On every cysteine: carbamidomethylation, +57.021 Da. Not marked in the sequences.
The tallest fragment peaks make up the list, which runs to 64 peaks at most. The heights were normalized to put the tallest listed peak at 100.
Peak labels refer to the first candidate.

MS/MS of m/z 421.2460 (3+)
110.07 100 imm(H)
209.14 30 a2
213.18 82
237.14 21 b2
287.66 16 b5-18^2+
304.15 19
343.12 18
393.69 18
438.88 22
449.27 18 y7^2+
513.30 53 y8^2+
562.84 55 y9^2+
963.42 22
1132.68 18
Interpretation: HVQLNRPNKR, fairly high, 85%
Molecular formula: C53H92N22O14
Monoisotopic mass: 1260.7163 Da
Precursor mass error: -0.1 ppm
Backbone bonds with an ion: 3 of 9
Protein match: Delta(3,5)-Delta(2,4)-dienoyl-CoA isomerase, mitochondrial (ECH1, Q13011)
Species: Homo sapiens
Order not fixed by the main ion series: L4-R10

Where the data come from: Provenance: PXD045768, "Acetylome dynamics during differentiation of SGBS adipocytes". The biological source of the sample is Homo sapiens. The study follows how protein lysine acetylation changes as human SGBS preadipocytes differentiate into mature adipocytes. Cells were sampled at the start of differentiation (day 0), at an intermediate stage (day 6) and at the end (day 12), in triplicate. Acetylated peptides were enriched and measured by label-free proteomics alongside the complementary proteome. Conditions of this sample: strain: SGBS; material: differentiating adipocytes (cells); treatment: adipogenic differentiation; extract: acetyl-lysine immunoaffinity enriched peptides. The proteins underwent trypsin digestion. The mass spectrometer used for acquisition was Q Exactive HF.